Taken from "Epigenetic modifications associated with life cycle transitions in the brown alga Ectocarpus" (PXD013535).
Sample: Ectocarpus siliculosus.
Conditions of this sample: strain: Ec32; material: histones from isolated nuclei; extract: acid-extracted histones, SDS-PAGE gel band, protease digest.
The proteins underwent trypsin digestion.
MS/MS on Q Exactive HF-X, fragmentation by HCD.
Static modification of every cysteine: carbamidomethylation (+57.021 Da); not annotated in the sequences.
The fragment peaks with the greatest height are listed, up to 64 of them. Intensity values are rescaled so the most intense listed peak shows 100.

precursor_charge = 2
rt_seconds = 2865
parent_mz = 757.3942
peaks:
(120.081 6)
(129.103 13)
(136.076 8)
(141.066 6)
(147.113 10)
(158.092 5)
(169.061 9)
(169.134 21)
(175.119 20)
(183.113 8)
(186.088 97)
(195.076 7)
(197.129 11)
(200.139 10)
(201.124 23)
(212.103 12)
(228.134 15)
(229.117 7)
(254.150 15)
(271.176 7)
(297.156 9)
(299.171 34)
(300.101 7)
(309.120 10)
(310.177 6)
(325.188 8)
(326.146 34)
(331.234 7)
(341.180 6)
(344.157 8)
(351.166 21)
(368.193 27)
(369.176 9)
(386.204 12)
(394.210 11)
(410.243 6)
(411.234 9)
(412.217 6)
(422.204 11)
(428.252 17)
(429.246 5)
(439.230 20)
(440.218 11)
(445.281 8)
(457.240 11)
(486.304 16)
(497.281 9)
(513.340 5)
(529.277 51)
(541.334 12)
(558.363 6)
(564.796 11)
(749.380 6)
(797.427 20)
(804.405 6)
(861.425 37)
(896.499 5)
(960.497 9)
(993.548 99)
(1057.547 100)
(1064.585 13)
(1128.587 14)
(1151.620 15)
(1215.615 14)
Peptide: ANLSAPVGGNM(ox)PTLR 99%
Formula: C63H108N20O21S; Theoretical neutral mass: 1512.7719 Da; Intensity explained: 74%; Backbone bonds with an ion: 9 of 14; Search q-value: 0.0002; Order taken from the database: A1-N2, G9-M11, P12-L14
What each peak is: 175.119: y1 +R, 486.304: y4 +PTL, 804.405: y7 +GNM(ox), 861.425: y8 +G, 960.497: y9 +V, 1057.547: y10 +P, 529.277: y10(2+), 1128.587: y11 +A, 564.796: y11(2+), 1215.615: y12 +S, 186.088: b2 +AN, 299.171: b3 +L, 386.204: b4 +S, 457.240: b5 +A, 797.427: y8-CH4SO, 896.499: y9-CH4SO, 993.548: y10-CH4SO, 497.281: y10-CH4SO(2+), 1064.585: y11-CH4SO, 1151.620: y12-CH4SO, 169.061: b2-NH3, 368.193: b4-H2O, 369.176: b4-NH3, 439.230: b5-H2O, 440.218: b5-NH3, 158.092: a2, 271.176: a3, 429.246: a5, 169.134: internal PV-CO, 183.113: internal LS-H2O, 197.129: internal PV, 200.139: internal NL-CO, 201.124: internal LS, 228.134: internal NL, 254.150: internal PVG, 325.188: internal APVG